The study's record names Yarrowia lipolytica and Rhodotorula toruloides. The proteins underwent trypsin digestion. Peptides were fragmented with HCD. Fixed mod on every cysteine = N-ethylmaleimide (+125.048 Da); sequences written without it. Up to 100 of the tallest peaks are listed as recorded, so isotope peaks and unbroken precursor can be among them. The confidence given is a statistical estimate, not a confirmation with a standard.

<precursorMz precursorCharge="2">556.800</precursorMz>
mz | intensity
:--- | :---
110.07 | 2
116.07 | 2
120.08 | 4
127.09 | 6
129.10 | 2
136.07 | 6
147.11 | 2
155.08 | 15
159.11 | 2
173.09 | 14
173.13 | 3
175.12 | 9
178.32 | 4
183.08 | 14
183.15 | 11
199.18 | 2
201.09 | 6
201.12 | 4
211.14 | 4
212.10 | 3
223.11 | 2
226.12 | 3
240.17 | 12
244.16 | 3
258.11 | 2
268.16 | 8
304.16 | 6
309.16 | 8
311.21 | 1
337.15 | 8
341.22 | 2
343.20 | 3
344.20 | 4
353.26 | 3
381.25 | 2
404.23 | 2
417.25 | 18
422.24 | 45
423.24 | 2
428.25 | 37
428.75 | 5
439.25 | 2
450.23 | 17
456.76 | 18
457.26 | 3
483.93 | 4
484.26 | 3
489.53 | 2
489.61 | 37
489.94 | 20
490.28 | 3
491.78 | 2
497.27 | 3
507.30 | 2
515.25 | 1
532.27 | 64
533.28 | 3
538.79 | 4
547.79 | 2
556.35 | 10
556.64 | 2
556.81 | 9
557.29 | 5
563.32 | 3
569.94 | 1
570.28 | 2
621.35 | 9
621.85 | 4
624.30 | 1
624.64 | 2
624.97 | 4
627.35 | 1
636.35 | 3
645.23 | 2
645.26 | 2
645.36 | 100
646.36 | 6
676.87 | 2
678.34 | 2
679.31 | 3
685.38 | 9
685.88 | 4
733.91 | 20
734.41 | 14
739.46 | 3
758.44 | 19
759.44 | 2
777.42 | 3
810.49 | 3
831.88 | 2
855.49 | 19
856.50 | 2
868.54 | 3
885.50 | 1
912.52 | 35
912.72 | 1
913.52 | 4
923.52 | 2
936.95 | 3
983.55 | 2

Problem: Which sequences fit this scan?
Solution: EAGPILDIER, probability 99%

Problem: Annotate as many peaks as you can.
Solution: 175.12 y1+, 304.16 y2+, 417.25 y3+, 532.27 y4+, 645.36 y5+, 758.44 y6+, 855.49 y7+, 428.25 y7++, 912.52 y8+, 456.76 y8++, 983.55 y9+, 201.09 b2+, 258.11 b3+, 515.25 y4-NH3+, 183.08 b2-H2O+, 337.15 b4-H2O+, 450.23 b5-H2O+, 563.32 b6-H2O+, 173.09 a2+, 127.09 int. GP-CO, 155.08 int. GP, 183.15 int. PI-CO, 211.14 int. PI, 226.12 int. AGP, 268.16 int. GPI, 381.25 int. GPIL, 439.25 int. PILD, 428.75 y7++ iso1, 457.26 y8++ iso1, 533.28 y4+ iso1, 646.36 y5+ iso1, 759.44 y6+ iso1, 856.50 y7+ iso1, 913.52 y8+ iso1

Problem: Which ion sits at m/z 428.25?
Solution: m/z 428.25: y7++, the last 7 residues (PILDIER), charge 2+.

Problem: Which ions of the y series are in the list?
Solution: y1, y2, y3, y4, y5, y6, y7, y8 and y9.

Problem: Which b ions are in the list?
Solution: b2 and b3.